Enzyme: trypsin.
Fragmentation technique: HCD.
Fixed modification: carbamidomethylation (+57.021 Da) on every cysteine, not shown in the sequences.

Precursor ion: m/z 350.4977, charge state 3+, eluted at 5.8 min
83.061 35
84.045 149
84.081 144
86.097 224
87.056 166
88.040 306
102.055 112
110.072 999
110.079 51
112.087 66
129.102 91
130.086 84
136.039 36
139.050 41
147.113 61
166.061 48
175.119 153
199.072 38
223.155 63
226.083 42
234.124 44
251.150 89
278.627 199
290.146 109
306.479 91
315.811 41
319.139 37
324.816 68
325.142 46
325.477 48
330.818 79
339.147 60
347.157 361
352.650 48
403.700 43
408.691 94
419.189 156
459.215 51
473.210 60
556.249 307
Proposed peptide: NELHHEDR - 99%
Intensity explained: 73%; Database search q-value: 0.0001; Residues whose order the peaks leave open: N1-E2
Ions assigned: H immonium at 110.07, y5^2+ at 347.16, y4 at 556.25, D immonium at 88.04, L/I immonium at 86.10, y4^2+ at 278.63, a1 at 87.06, y3 at 419.19, y1 at 175.12, E-H2O immonium at 84.05, E immonium at 102.06, y2 at 290.15, internal LH at 251.15, R-NH3 immonium at 112.09, internal LH-CO at 223.16, y7-H2O^2+ at 459.22, y6^2+ at 403.70, b2-H2O at 226.08